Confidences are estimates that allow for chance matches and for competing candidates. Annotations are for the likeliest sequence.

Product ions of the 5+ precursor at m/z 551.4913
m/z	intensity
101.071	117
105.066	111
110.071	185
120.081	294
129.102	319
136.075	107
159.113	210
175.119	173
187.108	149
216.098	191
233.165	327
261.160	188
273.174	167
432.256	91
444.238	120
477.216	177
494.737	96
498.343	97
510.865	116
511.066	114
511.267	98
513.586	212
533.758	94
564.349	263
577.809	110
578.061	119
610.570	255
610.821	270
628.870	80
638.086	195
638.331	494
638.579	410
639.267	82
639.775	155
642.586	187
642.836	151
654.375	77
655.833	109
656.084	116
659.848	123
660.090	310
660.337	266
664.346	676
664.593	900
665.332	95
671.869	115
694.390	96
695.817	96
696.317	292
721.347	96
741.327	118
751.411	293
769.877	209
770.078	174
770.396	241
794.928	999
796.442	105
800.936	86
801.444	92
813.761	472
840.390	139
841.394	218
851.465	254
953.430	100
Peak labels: 101.071: imm Q | 110.071: imm H | 159.113: a2 | 175.119: y1 | 187.108: b2 | 273.174: y4 2+ | 432.256: y3 | 564.349: y9 2+ | 628.870: y10 2+ | 694.390: y11 2+ | 751.411: y12 2+ | 770.078: y19 3+ | 794.928: y13 2+ | 813.761: y20 3+ | 851.465: y14 2+
Best candidate: VSQMTRPDHISNMEIRIAEIKER (confidence 99%)
Mods: none
Calculated mass: 2752.4113 Da
Error: +3.2 ppm
Cleavages seen: 12 of 22
Observed mass: 2752.420 Da

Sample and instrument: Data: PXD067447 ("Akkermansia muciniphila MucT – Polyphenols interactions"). The material is from Akkermansia muciniphila ATCC BAA-835. Sample conditions: strain: MucT (ATCC BAA-835); material: cells; medium: basal medium; treatment: vehicle control; time: 12 h. For digestion, trypsin was used. Run on Orbitrap Exploris 480, fragmented with HCD.